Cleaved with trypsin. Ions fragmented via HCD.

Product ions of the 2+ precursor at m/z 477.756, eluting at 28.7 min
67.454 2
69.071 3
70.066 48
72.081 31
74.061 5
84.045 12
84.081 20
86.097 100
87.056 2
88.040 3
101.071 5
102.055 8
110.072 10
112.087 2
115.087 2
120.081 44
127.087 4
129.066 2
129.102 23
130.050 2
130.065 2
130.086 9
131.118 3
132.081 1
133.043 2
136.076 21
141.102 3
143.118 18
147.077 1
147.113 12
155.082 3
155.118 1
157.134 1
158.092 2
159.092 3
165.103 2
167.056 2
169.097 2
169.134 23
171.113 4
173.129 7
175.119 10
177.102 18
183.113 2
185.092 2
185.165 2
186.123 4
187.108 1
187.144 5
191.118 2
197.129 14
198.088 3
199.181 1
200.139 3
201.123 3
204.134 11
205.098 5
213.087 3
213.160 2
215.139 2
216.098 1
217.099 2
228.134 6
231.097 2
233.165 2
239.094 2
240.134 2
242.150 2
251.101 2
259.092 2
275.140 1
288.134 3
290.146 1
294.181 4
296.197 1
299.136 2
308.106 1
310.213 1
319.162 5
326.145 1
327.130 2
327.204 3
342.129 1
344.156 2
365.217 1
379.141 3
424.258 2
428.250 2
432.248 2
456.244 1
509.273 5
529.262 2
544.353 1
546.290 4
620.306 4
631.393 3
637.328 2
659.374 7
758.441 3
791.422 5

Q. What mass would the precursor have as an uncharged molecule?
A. The neutral mass is 953.497 Da, from (m/z − 1.00728) × 2.

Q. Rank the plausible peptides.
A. GFIQGSAFK
How sure: 0.99
Lower-ranked matches: -

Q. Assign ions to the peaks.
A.
86.097: imm(L/I)
120.081: imm(F)
129.102: y(1)-H2O
84.081: imm(K-NH3)
177.102: a(2)
84.045: imm(Q-NH3)
147.113: y(1)
130.086: y(1)-NH3
101.071: imm(Q)
509.273: y(5)
205.098: b(2)
294.181: y(2)
620.306: y(6)-NH3
198.088: int(GSA-H2O)
637.328: y(6)
344.156: int(QGSA)
216.098: int(GSA)
365.217: y(3)
Probable second peptide in the scan: VPVINIDGK [z=2] - b(2) 197.129, y(2) 204.134, b(3) 296.197, y(3) 319.162, y(4) 432.248, y(5) 546.290, y(6) 659.374, y(7) 758.441